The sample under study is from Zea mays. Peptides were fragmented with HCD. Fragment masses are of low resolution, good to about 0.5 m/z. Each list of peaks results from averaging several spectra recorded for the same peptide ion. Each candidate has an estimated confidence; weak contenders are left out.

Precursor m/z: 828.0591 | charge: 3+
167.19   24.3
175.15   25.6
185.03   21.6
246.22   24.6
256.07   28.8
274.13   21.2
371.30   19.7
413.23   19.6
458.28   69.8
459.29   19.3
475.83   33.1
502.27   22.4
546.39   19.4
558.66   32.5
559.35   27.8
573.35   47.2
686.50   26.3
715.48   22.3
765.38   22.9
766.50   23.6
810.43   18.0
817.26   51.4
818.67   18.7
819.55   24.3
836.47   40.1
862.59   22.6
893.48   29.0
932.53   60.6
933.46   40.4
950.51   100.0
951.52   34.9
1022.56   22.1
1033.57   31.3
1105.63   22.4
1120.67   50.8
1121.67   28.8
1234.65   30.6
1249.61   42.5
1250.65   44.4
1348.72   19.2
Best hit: NAVTHNGAANPSVESTDMIDSPVR
Certainty: firm
Mods: none; Formula: C101H164N32O39S; Calculated mass: 2481.1554 Da; Matched intensity: 59%
Annotated peaks: y1 = 175.15; y2 = 274.13; y3 = 371.30; y4 = 458.28; y4 13C = 459.29; b10++ = 475.83; y5 = 573.35; y6 = 686.50; b8 = 765.38; y22+++ = 766.50; b9 = 836.47; y8 = 932.53; y8 13C = 933.46; b10 = 950.51; b10 13C = 951.52; y9 = 1033.57; y10 = 1120.67; y10 13C = 1121.67; y11 = 1249.61; y12 = 1348.72